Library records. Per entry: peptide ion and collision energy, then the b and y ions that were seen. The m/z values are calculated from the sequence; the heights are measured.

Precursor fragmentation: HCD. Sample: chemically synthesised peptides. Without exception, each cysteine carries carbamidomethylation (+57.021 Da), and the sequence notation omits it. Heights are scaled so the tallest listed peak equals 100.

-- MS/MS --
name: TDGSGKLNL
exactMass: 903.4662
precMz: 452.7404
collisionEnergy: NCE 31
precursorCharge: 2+
peak_mz | rel. int. % | annotation
132.102 | 21 | y(1)
217.082 | 100 | b(2)
246.145 | 8 | y(2)
274.103 | 14 | b(3)
330.172 | 16 | b(7)^2
359.229 | 3 | y(3)
387.193 | 3 | b(8)^2
487.324 | 9 | y(4)
544.345 | 30 | y(5)
546.252 | 3 | b(6)
631.377 | 16 | y(6)
659.336 | 9 | b(7)
688.399 | 75 | y(7)
773.379 | 5 | b(8)
803.426 | 26 | y(8)

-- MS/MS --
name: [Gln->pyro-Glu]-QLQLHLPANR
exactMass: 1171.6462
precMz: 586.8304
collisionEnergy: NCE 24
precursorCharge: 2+
peak_mz | rel. int. % | annotation
175.119 | 6 | y(1)
353.182 | 30 | b(3)
354.201 | 22 | y(6)^2
410.743 | 12 | y(7)^2
457.252 | 100 | y(4)
466.266 | 6 | b(4)
474.772 | 5 | y(8)^2
570.336 | 47 | y(5)
603.325 | 55 | b(5)
707.395 | 32 | y(6)
716.409 | 62 | b(6)
820.479 | 4 | y(7)

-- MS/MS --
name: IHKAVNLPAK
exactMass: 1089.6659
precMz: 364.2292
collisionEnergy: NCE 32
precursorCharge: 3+
peak_mz | rel. int. % | annotation
147.113 | 50 | y(1)
158.105 | 9 | y(3)^2
218.150 | 40 | y(2)
251.150 | 25 | b(2)
275.179 | 1 | b(5)^2
315.203 | 100 | y(3)
332.200 | 4 | b(6)^2
379.245 | 5 | b(3)
388.742 | 2 | b(7)^2
420.769 | 2 | y(8)^2
428.287 | 9 | y(4)
450.282 | 12 | b(4)
489.298 | 10 | y(9)^2
542.330 | 5 | y(5)
549.351 | 11 | b(5)
641.398 | 3 | y(6)
663.394 | 15 | b(6)
712.435 | 11 | y(7)
776.478 | 2 | b(7)
840.530 | 4 | y(8)

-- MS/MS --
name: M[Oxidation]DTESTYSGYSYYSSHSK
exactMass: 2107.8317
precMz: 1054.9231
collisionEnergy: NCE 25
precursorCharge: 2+
peak_mz | rel. int. % | annotation
234.145 | 15 | y(2)
263.070 | 35 | b(2)
364.117 | 13 | b(3)
371.204 | 15 | y(3)
458.236 | 15 | y(4)
493.160 | 47 | b(4)
545.268 | 45 | y(5)
580.192 | 14 | b(5)
708.331 | 20 | y(6)
844.303 | 15 | b(7)
871.394 | 14 | y(7)
923.892 | 59 | y(16)^2
931.335 | 10 | b(8)
958.427 | 48 | y(8)
1121.490 | 17 | y(9)
1178.511 | 80 | y(10)
1265.543 | 100 | y(11)
1428.607 | 62 | y(12)
1529.654 | 13 | y(13)
1616.686 | 22 | y(14)

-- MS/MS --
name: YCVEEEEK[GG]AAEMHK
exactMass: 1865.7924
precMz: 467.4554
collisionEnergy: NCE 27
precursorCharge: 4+
peak_mz | rel. int. % | annotation
147.113 | 19 | y(1)
208.110 | 15 | y(3)^2
272.631 | 4 | y(4)^2
284.172 | 26 | y(2)
308.150 | 10 | y(5)^2
324.101 | 100 | b(2)
343.668 | 18 | y(6)^2
415.212 | 35 | y(3)
423.170 | 56 | b(3)
464.737 | 50 | y(7)^2
515.240 | 10 | y(12)^3
529.258 | 35 | y(8)^2
544.255 | 51 | y(4)
552.212 | 43 | b(4)
568.584 | 20 | y(13)^3
591.243 | 4 | b(8)^2
593.780 | 29 | y(9)^2
615.292 | 62 | y(5)
658.301 | 34 | y(10)^2
681.255 | 17 | b(5)
686.329 | 67 | y(6)
722.822 | 40 | y(11)^2
810.297 | 5 | b(6)
928.467 | 6 | y(7)

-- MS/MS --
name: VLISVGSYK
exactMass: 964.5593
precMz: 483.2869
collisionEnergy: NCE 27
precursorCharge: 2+
peak_mz | rel. int. % | annotation
147.113 | 3 | y(1)
213.160 | 46 | b(2)
310.176 | 2 | y(2)
326.244 | 2 | b(3)
377.211 | 4 | y(7)^2
397.208 | 2 | y(3)
433.753 | 1 | y(8)^2
454.230 | 9 | y(4)
553.298 | 9 | y(5)
640.330 | 47 | y(6)
753.414 | 100 | y(7)
866.498 | 14 | y(8)

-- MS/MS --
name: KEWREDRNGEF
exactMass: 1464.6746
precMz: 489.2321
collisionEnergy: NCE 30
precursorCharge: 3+
peak_mz | rel. int. % | annotation
166.086 | 14 | y(1)
604.776 | 47 | y(9)^2
622.294 | 3 | y(5)
650.805 | 16 | b(10)^2
669.297 | 100 | y(10)^2

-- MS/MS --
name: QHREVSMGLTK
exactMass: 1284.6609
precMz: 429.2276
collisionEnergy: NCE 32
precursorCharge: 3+
peak_mz | rel. int. % | annotation
147.113 | 83 | y(1)
248.160 | 100 | y(2)
266.125 | 2 | b(2)
275.157 | 3 | y(5)^2
276.138 | 3 | b(4)^2
325.672 | 3 | b(5)^2
361.245 | 14 | y(3)
369.188 | 3 | b(6)^2
418.266 | 83 | y(4)
422.226 | 3 | b(3)
463.219 | 17 | b(8)^2
519.761 | 3 | b(9)^2
549.307 | 39 | y(5)
551.268 | 7 | b(4)
570.285 | 12 | b(10)^2
579.308 | 25 | y(10)^2
636.339 | 54 | y(6)
650.337 | 5 | b(5)
735.407 | 7 | y(7)
737.369 | 3 | b(6)
864.450 | 3 | y(8)
925.431 | 19 | b(8)
1038.515 | 3 | b(9)

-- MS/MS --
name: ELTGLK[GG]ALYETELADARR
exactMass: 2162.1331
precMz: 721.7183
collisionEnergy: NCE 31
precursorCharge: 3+
peak_mz | rel. int. % | annotation
175.119 | 7 | y(1)
201.632 | 9 | y(3)^2
243.134 | 17 | b(2)
344.182 | 4 | b(3)
351.206 | 4 | y(6)^2
401.203 | 4 | b(4)
402.257 | 11 | y(3)
466.251 | 6 | y(8)^2
514.287 | 6 | b(5)
517.284 | 2 | y(4)
530.773 | 5 | y(9)^2
588.321 | 11 | y(5)
612.304 | 18 | y(10)^2
667.354 | 1 | b(11)^2
668.846 | 30 | y(11)^2
701.405 | 3 | y(6)
704.365 | 100 | y(12)^2
756.425 | 1 | b(6)
825.434 | 75 | y(13)^2
830.448 | 1 | y(7)
881.976 | 17 | y(14)^2
910.487 | 68 | y(15)^2
931.496 | 1 | y(8)
961.010 | 53 | y(16)^2
1017.553 | 1 | y(17)^2